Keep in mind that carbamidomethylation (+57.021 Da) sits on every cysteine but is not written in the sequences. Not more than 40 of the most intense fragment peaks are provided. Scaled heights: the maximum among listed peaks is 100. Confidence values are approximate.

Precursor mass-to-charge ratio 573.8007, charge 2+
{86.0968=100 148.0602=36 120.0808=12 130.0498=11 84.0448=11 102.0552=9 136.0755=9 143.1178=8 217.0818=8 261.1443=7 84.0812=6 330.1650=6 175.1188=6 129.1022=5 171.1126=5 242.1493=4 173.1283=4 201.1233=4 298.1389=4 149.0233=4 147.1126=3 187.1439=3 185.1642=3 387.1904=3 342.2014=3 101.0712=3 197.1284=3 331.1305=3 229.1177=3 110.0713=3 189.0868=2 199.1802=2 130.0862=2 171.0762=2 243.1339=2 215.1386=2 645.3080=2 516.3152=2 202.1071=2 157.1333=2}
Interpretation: TDILDSIAGLE
Estimated confidence: confident
Mods: none
Elemental formula: C49H83N11O20
Mass error: +4.6 ppm
Share of listed intensity explained: 73%
Cleavages seen: 5 of 10
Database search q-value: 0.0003
Protein match: CBS domain-containing protein (HA285_04430, A0A7J4MVS4)
Residues: 175-185
Neutral mass: 1145.587 Da
Order taken from the database: T1-D2, L4-S6, I7-G9
Peak assignments: 84.0448 (Imm-E-H2O), 86.0968 (Imm-L/I), 102.0552 (Imm-E), 130.0498 (y1-H2O), 143.1178 (int(GL-CO)), 148.0602 (y1), 171.1126 (int(GL)), 173.1283 (int(SI-CO)), 189.0868 (a2), 201.1233 (int(SI)), 217.0818 (b2), 229.1177 (int(DI)), 242.1493 (int(IAG)), 243.1339 (y2-H2O), 261.1443 (y2), 330.1650 (b3), 342.2014 (int(DIL)), 645.3080 (b6)

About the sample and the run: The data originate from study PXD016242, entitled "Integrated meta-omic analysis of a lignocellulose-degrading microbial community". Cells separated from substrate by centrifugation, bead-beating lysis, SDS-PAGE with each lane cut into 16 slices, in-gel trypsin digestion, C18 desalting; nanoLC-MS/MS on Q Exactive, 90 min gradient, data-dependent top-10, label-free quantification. The sample: organism: SEM1b microbial consortium (Ruminiclostridium thermocellum, Coprothermobacter proteolyticus, Methanothermobacter thermautotrophicus and others); material: cells from culture; medium: spruce cellulose medium; time: 13 h. Enzyme used for proteolysis: trypsin. Instrument = Q Exactive; fragmentation = HCD.